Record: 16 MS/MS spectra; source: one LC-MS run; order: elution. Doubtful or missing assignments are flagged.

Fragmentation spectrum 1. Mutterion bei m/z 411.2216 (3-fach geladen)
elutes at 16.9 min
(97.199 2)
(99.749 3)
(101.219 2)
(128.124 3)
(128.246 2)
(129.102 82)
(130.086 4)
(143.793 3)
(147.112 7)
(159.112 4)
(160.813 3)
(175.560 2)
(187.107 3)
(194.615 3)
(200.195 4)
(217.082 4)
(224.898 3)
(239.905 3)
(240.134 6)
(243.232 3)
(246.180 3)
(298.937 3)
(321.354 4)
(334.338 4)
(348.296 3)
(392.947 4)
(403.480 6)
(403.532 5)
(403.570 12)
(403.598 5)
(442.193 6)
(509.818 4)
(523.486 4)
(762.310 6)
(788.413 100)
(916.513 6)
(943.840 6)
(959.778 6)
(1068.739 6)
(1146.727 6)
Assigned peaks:
147.112,y1
246.180,y2
788.413,y7
916.513,y8
187.107,b2
129.102,y1-H2O
130.086,y1-NH3
159.112,a2
442.193,int PSQE
Call: VSEKPSQETVK
Confidence: very likely, 85%
Molecular formula: C52H90N14O20
Error: -2.1 ppm
Intensity explained: 62%
Bond coverage: 5 of 10
From protein: Dihydrolipoyllysine-residue succinyltransferase component of 2-oxoglutarate dehydrogenase complex, mitochondrial (A0A3Q0KJW2)
Protein positions: 141-151
Organism: Schistosoma mansoni
Order not shown by the fragments: V1-S2, P5-T9

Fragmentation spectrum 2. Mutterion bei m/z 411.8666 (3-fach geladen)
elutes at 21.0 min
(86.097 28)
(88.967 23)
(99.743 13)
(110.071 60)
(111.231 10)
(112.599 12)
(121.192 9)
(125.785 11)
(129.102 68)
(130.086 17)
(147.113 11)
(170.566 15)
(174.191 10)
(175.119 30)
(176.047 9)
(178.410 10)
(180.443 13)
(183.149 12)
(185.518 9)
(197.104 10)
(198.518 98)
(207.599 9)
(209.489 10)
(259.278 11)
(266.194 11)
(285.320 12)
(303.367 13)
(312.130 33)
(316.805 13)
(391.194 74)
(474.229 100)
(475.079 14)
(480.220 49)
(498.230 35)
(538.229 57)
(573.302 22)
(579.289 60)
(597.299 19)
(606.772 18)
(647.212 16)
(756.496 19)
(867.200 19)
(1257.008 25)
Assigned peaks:
175.119,y1
391.194,y3
538.229,y4
312.130,b3
498.230,b5
597.299,b6
474.229,y4-CH4SO
573.302,y5-CH4SO
480.220,b5-H2O
579.289,b6-H2O
110.071,imm. H
Call: SSHVSVVM[Oxidation]SER
Confidence: very likely, 95%
Molecular formula: C49H84N16O19S
Error: -3.2 ppm
Intensity explained: 48%
Bond coverage: 6 of 10
Order not shown by the fragments: S1-H3, V4-S5, S9-E10

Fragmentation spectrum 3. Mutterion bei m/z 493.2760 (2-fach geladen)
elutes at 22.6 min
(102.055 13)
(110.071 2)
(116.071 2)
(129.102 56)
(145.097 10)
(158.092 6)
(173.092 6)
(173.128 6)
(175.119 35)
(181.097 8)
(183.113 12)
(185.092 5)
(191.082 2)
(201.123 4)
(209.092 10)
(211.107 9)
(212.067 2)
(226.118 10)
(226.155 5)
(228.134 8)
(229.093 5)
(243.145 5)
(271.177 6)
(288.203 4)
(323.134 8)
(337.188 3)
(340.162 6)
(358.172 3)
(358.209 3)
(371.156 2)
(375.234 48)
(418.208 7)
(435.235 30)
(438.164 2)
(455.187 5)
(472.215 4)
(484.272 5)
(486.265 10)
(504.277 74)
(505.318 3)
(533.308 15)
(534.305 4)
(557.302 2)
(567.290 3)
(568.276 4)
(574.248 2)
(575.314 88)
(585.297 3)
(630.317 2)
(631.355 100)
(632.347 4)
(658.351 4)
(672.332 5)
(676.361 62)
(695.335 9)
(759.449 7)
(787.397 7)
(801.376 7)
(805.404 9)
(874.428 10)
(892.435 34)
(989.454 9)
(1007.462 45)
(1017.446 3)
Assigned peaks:
175.119,y1
435.235,y3
534.305,y4
631.355,y5
759.449,y6
158.092,y1-NH3
418.208,y3-NH3
209.092,b2-H2O
337.188,b3-H2O
533.308,b5-H2O
102.055,a1
484.272,precursor-H2O++
Call: EPKPVPYR
Confidence: very likely, 90%
Molecular formula: C46H72N12O12
Error: -1.8 ppm
Intensity explained: 27%
Bond coverage: 5 of 7
Order not shown by the fragments: E1-P2, P6-Y7
Probably mixed in: LNNKDSETAESIR (3+, m/z 492.91): b2 228.134, y2 288.203, y3 375.234, y4 504.277, y5 575.314, b5 585.297, b6 672.332, y6 676.361, b7 801.376, y7 805.404, y8 892.435, y9 1007.462

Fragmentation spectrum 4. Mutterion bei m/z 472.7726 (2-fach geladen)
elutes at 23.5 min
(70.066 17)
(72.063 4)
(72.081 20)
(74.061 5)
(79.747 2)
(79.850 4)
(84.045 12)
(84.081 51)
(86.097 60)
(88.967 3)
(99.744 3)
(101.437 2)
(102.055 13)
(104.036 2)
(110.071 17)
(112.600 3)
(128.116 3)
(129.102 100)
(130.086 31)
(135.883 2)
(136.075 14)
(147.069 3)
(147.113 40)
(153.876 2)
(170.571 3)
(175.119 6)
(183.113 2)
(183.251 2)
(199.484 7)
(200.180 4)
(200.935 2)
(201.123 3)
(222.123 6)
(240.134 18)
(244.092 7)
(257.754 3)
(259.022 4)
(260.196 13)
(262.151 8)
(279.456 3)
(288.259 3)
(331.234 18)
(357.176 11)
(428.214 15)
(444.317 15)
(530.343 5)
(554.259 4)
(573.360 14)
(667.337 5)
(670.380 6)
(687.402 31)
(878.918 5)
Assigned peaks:
147.113,y1
260.196,y2
331.234,y3
444.317,y4
573.360,y5
687.402,y6
129.102,y1-H2O
130.086,y1-NH3
670.380,y6-NH3
240.134,b2-H2O
667.337,b6-H2O
102.055,a1
244.092,int NE
357.176,int NEL
428.214,int NELA
84.045,imm. E-H2O
84.081,imm. K-NH3
86.097,imm. L/I
Call: EKNELALK
Confidence: near certain, 98%
Molecular formula: C41H73N11O14
Error: -3.4 ppm
Intensity explained: 72%
Bond coverage: 6 of 7
Order not shown by the fragments: E1-K2

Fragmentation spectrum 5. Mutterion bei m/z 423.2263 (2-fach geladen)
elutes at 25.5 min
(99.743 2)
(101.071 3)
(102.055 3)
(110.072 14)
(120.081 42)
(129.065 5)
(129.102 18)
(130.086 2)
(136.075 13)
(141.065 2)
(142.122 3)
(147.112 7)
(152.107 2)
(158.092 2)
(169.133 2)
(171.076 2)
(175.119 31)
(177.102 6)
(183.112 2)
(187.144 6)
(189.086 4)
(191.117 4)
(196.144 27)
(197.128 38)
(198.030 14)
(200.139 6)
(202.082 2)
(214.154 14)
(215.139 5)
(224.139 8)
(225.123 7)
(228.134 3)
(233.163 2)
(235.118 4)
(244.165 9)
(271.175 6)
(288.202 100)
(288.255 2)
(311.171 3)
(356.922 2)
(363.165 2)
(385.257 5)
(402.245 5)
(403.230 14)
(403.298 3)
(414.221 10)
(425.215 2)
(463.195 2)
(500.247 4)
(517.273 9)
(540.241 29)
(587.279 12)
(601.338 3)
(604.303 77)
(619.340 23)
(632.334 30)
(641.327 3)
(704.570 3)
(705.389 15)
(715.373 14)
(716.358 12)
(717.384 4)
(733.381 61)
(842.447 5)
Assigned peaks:
175.119,y1
288.202,y2
403.230,y3
517.273,y4
604.303,y5
717.384,y6
158.092,y1-NH3
271.175,y2-NH3
500.247,y4-NH3
587.279,y5-NH3
224.139,b2-H2O
225.123,b2-NH3
311.171,b3-H2O
425.215,b4-H2O
540.241,b5-H2O
101.071,a1
214.154,a2
414.221,precursor-H2O++
202.082,int SN
Call: QLSNDLR
Confidence: near certain, 99%
Molecular formula: C34H60N12O13
Error: -2.6 ppm
Intensity explained: 43%
Bond coverage: 6 of 6
From protein: Family S28 unassigned peptidase (S28 family) (G4VRT6)
Protein positions: 234-240
Organism: Schistosoma mansoni
Order not shown by the fragments: none

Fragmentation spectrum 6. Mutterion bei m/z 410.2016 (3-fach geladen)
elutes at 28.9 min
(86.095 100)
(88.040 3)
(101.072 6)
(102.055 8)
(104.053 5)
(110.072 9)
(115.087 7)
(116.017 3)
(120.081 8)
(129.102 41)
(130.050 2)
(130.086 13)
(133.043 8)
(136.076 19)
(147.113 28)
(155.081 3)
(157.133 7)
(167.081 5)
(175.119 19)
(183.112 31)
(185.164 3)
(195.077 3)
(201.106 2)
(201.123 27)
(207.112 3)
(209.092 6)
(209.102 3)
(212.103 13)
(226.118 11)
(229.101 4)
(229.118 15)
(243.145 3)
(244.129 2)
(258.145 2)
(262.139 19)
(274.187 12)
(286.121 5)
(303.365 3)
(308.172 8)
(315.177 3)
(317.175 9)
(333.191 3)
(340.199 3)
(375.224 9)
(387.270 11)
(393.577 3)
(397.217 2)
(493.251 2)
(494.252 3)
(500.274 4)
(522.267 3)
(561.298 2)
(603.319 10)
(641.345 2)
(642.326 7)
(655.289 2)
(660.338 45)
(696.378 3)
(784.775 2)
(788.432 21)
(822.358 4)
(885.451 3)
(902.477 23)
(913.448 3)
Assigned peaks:
175.119,y1
274.187,y2
387.270,y3
822.358,y6
308.172,b3
522.267,b5
86.095,imm. L/I
88.040,imm. D
110.072,imm. H
133.043,imm. C(cam)
Call: VAHVDC[Carbamidomethyl]C[Carbamidomethyl]IVR
Confidence: very likely, 85%
Molecular formula: C50H85N17O15S2
Error: -1.9 ppm
Intensity explained: 27%
Bond coverage: 6 of 9
From protein: Putative cullin (G4VC71)
Protein positions: 684-693
Organism: Schistosoma mansoni
Order not shown by the fragments: V1-H3
Probably mixed in: LDPNKGPMIDK (3+, m/z 409.88): y1 147.113, b2 229.118, y2 262.139, y3 375.224, y5 603.319, y6 660.338, y7 788.432, y8 902.477

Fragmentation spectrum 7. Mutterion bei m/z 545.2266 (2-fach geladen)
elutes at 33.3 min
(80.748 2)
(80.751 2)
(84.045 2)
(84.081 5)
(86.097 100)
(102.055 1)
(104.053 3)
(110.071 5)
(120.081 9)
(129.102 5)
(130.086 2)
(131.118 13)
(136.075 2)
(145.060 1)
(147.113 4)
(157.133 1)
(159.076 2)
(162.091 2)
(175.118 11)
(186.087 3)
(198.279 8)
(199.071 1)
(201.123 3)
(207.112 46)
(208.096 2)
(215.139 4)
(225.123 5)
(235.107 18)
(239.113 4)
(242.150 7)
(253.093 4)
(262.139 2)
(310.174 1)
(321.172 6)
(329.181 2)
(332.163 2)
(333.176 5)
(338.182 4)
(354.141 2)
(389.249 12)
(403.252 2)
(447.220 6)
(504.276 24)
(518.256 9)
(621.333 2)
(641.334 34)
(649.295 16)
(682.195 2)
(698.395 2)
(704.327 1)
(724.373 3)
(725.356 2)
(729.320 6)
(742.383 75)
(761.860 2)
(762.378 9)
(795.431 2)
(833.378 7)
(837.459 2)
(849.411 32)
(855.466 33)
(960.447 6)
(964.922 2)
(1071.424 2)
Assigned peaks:
175.118,y1
338.182,y2
729.320,y5
145.060,b2
84.045,imm. E-H2O
102.055,imm. E
120.081,imm. F
136.075,imm. Y
Call: SGSEFEDYR
Confidence: long shot, 35%
Probably mixed in: SFITHDTIR (2+, m/z 545.29): b2 235.107, y3 389.249, y4 504.276, y5 641.334, y6 742.383, y7 855.466

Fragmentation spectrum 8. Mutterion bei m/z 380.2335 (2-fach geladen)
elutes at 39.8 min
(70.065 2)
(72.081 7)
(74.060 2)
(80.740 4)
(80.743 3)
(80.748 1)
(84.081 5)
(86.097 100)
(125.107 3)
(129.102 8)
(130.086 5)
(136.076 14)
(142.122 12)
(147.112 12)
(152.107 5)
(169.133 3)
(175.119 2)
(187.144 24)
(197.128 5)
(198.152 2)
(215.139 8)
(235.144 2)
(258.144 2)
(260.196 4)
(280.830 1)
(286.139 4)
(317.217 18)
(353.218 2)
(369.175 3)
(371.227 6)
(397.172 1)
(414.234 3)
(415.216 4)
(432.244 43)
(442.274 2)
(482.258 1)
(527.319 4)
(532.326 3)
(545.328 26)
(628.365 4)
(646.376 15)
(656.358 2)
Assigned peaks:
147.112,y1
260.196,y2
317.217,y3
432.244,y4
545.328,y5
215.139,b2
129.102,y1-H2O
130.086,y1-NH3
414.234,y4-H2O
415.216,y4-NH3
527.319,y5-H2O
197.128,b2-H2O
482.258,b5-H2O
74.060,a1
187.144,a2
371.227,precursor-H2O++
286.139,int IDG
84.081,imm. K-NH3
86.097,imm. L/I
Call: TLIDGLK
Confidence: likely, 70%
Alternatives: TIIDGLK, long shot, 5%
Leucine and isoleucine cannot be told apart here.

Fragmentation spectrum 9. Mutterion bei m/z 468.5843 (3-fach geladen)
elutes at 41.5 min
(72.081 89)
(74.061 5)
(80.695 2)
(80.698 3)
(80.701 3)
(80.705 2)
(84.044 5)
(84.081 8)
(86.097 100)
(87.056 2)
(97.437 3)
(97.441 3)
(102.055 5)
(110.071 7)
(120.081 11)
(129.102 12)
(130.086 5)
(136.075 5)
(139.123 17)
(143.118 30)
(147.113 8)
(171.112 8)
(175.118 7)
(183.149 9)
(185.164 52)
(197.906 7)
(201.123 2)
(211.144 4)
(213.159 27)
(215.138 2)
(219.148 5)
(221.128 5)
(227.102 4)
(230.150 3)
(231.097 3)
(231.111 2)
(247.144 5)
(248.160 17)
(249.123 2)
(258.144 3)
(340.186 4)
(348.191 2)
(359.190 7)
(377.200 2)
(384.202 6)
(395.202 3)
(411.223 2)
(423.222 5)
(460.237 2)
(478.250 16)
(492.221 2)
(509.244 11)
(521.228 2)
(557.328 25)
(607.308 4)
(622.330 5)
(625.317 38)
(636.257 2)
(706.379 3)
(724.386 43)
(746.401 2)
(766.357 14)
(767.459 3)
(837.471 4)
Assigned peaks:
175.118,y1
395.202,y3
509.244,y4
622.330,y5
247.144,b2
384.202,b3
492.221,y4-NH3
219.148,a2
72.081,imm. V
74.061,imm. T
86.097,imm. L/I
87.056,imm. N
110.071,imm. H
120.081,imm. F
136.075,imm. Y
Call: FVHPTTVINGYR
Confidence: toss-up, 50%
Probably mixed in: VLVFTETK (2+, m/z 468.77): y1 147.113, b2 213.159, y2 248.160, y3 377.200, y4 478.250, y5 625.317, y6 724.386, y7 837.471

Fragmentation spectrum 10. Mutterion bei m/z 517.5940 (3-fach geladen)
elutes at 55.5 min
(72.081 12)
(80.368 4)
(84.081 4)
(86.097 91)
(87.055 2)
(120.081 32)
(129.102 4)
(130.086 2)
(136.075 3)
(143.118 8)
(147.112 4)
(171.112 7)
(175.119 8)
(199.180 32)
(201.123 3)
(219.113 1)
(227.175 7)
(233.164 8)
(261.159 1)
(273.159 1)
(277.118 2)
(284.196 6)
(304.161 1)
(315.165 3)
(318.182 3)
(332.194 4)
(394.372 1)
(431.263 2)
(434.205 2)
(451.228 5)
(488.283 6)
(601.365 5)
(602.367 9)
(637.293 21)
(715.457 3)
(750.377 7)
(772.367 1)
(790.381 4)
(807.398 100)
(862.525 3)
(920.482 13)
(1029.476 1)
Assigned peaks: -
Call: unidentified
Seems to contain ions of: IIGLGEFER (2+, m/z 517.29): y1 175.119, b2 227.175, b3 284.196, y2 304.161, y3 451.228, y5 637.293, y6 750.377, y7 807.398, y8 920.482

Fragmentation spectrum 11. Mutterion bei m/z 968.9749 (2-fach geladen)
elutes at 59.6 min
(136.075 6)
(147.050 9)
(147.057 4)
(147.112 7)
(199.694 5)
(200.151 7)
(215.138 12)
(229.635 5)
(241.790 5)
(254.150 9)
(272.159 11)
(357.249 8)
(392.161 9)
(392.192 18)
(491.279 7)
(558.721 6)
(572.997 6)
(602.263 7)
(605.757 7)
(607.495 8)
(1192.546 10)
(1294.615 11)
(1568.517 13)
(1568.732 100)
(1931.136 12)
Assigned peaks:
147.112,y1
491.279,y5
215.138,b2
272.159,b3
254.150,b3-H2O
Call: ITGIVC[Carbamidomethyl]TPDM[Oxidation]GWVVSASK
Confidence: very likely, 85%
Molecular formula: C84H137N21O27S2
Error: -4.2 ppm
Intensity explained: 15%
Bond coverage: 4 of 17
From protein: Putative wd-repeat protein (A0A3Q0KGU6)
Protein positions: 118-135
Organism: Schistosoma mansoni
Order not shown by the fragments: I1-T2, I4-V13, V14-S17

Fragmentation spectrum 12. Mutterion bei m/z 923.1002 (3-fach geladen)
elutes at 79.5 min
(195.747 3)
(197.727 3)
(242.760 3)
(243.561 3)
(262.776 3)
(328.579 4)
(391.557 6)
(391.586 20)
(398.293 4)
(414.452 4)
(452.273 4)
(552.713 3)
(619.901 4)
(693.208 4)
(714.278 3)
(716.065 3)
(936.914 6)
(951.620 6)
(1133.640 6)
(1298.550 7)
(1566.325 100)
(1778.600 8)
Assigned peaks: -
Call: no confident match

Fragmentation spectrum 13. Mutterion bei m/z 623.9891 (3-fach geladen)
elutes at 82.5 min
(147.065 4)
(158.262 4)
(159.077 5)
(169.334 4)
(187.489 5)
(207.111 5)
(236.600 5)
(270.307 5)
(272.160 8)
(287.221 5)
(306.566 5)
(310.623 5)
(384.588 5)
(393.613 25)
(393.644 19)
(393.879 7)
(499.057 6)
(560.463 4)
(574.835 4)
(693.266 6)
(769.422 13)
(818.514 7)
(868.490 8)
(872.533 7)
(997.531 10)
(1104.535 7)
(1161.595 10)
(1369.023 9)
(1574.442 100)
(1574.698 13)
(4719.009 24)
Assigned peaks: -
Call: unidentified

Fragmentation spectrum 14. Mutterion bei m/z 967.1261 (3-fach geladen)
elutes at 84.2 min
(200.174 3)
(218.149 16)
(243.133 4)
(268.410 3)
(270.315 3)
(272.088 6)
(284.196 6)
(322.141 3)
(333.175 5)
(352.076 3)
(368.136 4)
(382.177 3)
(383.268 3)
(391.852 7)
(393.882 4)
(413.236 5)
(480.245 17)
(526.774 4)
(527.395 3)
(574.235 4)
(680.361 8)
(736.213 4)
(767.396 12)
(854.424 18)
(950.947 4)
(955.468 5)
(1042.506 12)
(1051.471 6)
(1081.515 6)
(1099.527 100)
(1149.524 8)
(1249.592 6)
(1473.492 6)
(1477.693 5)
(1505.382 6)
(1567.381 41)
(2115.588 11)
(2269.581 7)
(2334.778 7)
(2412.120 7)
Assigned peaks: -
Call: no reliable match

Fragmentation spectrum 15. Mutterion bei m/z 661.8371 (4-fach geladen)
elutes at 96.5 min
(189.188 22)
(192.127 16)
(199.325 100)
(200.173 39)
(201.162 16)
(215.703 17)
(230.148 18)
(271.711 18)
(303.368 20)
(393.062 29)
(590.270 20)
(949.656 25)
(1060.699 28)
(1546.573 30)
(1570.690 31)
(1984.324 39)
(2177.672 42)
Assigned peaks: -
Call: no peptide assigned

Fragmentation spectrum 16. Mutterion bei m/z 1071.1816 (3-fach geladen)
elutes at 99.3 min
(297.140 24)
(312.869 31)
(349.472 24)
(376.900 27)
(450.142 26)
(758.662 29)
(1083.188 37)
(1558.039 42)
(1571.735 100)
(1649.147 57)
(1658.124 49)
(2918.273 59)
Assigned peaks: -
Call: unknown

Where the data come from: Derived from Schistosoma mansoni. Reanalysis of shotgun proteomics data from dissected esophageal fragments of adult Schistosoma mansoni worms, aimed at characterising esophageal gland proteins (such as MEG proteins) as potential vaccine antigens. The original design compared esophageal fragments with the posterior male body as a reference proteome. Sample conditions: material: esophageal fragment of adult worm; time: adult, 45 days after mouse infection. Proteolytic enzyme: trypsin. Acquired on Q Exactive HF.